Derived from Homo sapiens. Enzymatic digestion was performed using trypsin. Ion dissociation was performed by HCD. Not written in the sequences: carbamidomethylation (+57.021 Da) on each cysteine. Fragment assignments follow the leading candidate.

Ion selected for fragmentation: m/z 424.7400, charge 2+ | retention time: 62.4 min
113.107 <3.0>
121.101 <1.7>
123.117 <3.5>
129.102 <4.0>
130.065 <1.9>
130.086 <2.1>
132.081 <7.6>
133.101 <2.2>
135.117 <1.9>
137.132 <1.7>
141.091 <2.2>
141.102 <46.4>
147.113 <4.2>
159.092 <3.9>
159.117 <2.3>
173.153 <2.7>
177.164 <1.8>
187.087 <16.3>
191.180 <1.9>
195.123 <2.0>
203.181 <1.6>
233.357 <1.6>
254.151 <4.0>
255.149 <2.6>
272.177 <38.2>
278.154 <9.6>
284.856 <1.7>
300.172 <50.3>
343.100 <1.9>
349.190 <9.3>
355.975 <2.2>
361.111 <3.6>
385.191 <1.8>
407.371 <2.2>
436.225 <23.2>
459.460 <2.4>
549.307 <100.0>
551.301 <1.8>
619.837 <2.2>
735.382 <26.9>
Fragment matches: [(147.113, "y1 +K"), (278.154, "y2 +M"), (349.190, "y3 +A"), (436.225, "y4 +S"), (549.307, "y5 +I"), (735.382, "y6 +W"), (300.172, "b2 +LW"), (129.102, "y1-H2O"), (130.086, "y1-NH3"), (272.177, "a2"), (159.092, "imm(W)")]
Likeliest peptide: LWISAMK
Conf.: 0.99
Modifications: none
Calculated mass: 847.4626 Da
Mass error: +3.4 ppm
From protein: Glutathione S-transferase omega-2 (GSTO2, Q9H4Y5)
Position in protein: 202-208
Taxon: Homo sapiens